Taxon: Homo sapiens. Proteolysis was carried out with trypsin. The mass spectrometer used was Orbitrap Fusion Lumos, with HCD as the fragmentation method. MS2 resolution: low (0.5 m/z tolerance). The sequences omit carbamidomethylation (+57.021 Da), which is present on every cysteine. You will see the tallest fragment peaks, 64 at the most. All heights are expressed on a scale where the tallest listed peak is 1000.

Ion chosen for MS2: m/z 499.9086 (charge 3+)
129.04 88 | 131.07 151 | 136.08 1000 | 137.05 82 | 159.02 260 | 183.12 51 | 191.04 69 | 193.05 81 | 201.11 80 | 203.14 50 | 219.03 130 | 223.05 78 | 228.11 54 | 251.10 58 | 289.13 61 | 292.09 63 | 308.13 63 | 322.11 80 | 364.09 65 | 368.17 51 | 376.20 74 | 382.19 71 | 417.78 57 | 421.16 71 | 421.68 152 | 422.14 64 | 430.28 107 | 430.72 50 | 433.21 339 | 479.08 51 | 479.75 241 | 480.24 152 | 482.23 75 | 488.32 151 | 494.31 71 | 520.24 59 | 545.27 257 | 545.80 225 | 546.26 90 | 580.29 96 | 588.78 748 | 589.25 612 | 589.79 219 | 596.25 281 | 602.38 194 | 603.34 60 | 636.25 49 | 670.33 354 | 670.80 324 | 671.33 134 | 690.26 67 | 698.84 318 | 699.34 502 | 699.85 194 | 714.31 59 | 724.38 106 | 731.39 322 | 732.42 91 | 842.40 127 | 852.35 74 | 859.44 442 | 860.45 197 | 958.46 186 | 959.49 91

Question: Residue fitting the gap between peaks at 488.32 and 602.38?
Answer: That is a gap of 114.06, so it matches asparagine (N) (residue mass 114.04).

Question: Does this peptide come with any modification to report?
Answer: Nope.

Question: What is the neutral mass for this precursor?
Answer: A neutral mass of 1496.704 Da follows from (m/z − 1.00728) × 3.

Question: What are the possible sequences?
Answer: TGYSMVQENGQRK, 0.99

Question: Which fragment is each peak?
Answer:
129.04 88 [y1-H2O] | 131.07 151 [a2] | 136.08 1000 [immonium Y] | 137.05 82 [?] | 159.02 260 [b2] | 183.12 51 [?] | 191.04 69 [?] | 193.05 81 [?] | 201.11 80 [?] | 203.14 50 [?] | 219.03 130 [?] | 223.05 78 [?] | 228.11 54 [?] | 251.10 58 [?] | 289.13 61 [?] | 292.09 63 [?] | 308.13 63 [?] | 322.11 80 [b3] | 364.09 65 [?] | 368.17 51 [?] | 376.20 74 [?] | 382.19 71 [?] | 417.78 57 [?] | 421.16 71 [?] | 421.68 152 [?] | 422.14 64 [?] | 430.28 107 [y7++] | 430.72 50 [?] | 433.21 339 [?] | 479.08 51 [?] | 479.75 241 [y8++] | 480.24 152 [?] | 482.23 75 [?] | 488.32 151 [y4] | 494.31 71 [?] | 520.24 59 [?] | 545.27 257 [y9++] | 545.80 225 [?] | 546.26 90 [?] | 580.29 96 [?] | 588.78 748 [y10++] | 589.25 612 [?] | 589.79 219 [?] | 596.25 281 [?] | 602.38 194 [y5] | 603.34 60 [y5 13C] | 636.25 49 [?] | 670.33 354 [y11++] | 670.80 324 [?] | 671.33 134 [?] | 690.26 67 [?] | 698.84 318 [y12++] | 699.34 502 [?] | 699.85 194 [?] | 714.31 59 [?] | 724.38 106 [?] | 731.39 322 [y6] | 732.42 91 [y6 13C] | 842.40 127 [y7-NH3] | 852.35 74 [?] | 859.44 442 [y7] | 860.45 197 [y7 13C] | 958.46 186 [y8] | 959.49 91 [y8 13C]

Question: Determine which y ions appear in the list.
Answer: y4, y5, y6, y7, y8, y9, y10, y11 and y12.

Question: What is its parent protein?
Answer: RNA-binding protein 47 (RBM47, A0AV96), residues 42 to 54.